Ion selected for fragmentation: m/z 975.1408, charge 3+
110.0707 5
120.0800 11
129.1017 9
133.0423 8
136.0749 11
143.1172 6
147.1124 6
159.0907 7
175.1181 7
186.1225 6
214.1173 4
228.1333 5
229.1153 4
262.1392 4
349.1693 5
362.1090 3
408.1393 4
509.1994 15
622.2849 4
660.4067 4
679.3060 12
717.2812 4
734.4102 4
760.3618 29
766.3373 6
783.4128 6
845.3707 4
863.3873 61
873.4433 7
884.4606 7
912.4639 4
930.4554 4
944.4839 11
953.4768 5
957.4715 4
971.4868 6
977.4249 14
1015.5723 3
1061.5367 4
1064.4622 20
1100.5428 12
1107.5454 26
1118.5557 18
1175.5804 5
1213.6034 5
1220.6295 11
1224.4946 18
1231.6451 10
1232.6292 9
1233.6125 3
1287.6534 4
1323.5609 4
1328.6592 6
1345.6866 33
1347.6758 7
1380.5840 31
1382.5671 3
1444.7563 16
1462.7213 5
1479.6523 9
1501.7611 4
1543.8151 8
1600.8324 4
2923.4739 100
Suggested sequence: GLNTFLHTSFINVVGVC(+57.02)SNPSGLC(+57.02)SDK (0.99)
Formula: C126H199N35O41S2
Calculated mass: 2922.4004 Da
Mass error: +0.1 ppm
Source protein: Ear6 protein (Ear6, Q923L7)
Protein's organism: Mus musculus
Residues whose order the peaks leave open: G1-H7
Interpreted peaks:
110.0707,H immonium
120.0800,F immonium
129.1017,y1-H2O
133.0423,C(cam) immonium
143.1172,a2
147.1124,y1
186.1225,NV-CO internal
214.1173,NV internal
228.1333,LN internal
262.1392,y2
349.1693,y3
362.1090,C(+57.02)SN internal
509.1994,y4
622.2849,y5
679.3060,y6
766.3373,y7
783.4128,b7
863.3873,y8
884.4606,b8
953.4768,b9-H2O
971.4868,b9
977.4249,y9
1064.4622,y10
1100.5428,b10-H2O
1118.5557,b10
1224.4946,y11
1231.6451,b11
1323.5609,y12
1328.6592,b12-NH3
1345.6866,b12
1380.5840,y13
1444.7563,b13
1479.6523,y14
1543.8151,b14
1600.8324,b15

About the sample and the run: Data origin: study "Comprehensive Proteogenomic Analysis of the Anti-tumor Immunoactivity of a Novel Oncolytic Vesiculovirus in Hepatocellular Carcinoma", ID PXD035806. This one is from Mus musculus. Sample conditions: extract: FFPE tissue, SDS lysis, FASP trypsin digestion. Protease: trypsin. Tandem mass spectra were obtained on Orbitrap Exploris 480.